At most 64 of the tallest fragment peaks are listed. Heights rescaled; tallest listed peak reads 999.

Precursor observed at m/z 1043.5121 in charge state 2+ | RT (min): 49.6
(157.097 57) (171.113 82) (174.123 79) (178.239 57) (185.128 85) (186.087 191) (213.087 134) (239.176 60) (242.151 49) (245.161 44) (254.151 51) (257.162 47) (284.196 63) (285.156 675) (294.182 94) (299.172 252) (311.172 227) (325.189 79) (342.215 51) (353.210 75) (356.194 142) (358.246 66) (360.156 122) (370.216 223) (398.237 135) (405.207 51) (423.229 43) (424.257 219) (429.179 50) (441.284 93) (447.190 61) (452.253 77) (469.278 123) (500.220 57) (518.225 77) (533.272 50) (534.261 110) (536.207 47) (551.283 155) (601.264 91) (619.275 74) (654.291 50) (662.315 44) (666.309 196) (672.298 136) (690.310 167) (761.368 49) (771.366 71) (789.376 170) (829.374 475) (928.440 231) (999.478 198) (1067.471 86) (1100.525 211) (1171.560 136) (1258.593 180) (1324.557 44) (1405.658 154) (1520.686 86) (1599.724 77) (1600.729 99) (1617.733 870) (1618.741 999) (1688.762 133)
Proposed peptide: VGQLAPDFSATAVYDQEFK
Match probability: 99%
Alternatives: nothing close
PTMs: none
Molecular formula: C95H140N22O31
Calculated mass: 2085.0055 Da
Intensity explained: 73%
Backbone bonds with an ion: 16 of 18
Measured neutral mass: 2085.010 Da
Stretches of unproven order: V1-G2, F18-K19
Assigned peaks:
* 294.182 = y2
* 423.229 = y3
* 551.283 = y4
* 666.309 = y5
* 829.374 = y6
* 928.440 = y7
* 999.478 = y8
* 1100.525 = y9
* 1171.560 = y10
* 1258.593 = y11
* 1405.658 = y12
* 1520.686 = y13
* 1617.733 = y14
* 1688.762 = y15
* 157.097 = b2
* 285.156 = b3
* 398.237 = b4
* 469.278 = b5
* 405.207 = y3-H2O
* 533.272 = y4-H2O
* 534.261 = y4-NH3
* 1599.724 = y14-H2O
* 1600.729 = y14-NH3
* 452.253 = b5-NH3
* 257.162 = a3
* 441.284 = a5
* 171.113 = int(AV)
* 185.128 = int(LA)
* 186.087 = int(GQ)
* 213.087 = int(PD)
* 242.151 = int(QL)
* 299.172 = int(GQL)
* 360.156 = int(PDF)
* 447.190 = int(PDFS)
* 518.225 = int(PDFSA)
* 619.275 = int(PDFSAT)
* 1618.741 = y14 isotope

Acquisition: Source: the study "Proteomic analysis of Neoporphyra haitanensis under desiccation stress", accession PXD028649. Organism: Pyropia haitanensis. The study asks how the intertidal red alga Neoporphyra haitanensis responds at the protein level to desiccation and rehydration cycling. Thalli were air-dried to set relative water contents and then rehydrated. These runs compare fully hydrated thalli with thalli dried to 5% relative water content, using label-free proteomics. Sample conditions: material: thalli; treatment: desiccation to 5% relative water content. Digest: trypsin. The measurements used Orbitrap Fusion Lumos as the mass spectrometer and HCD for fragmentation.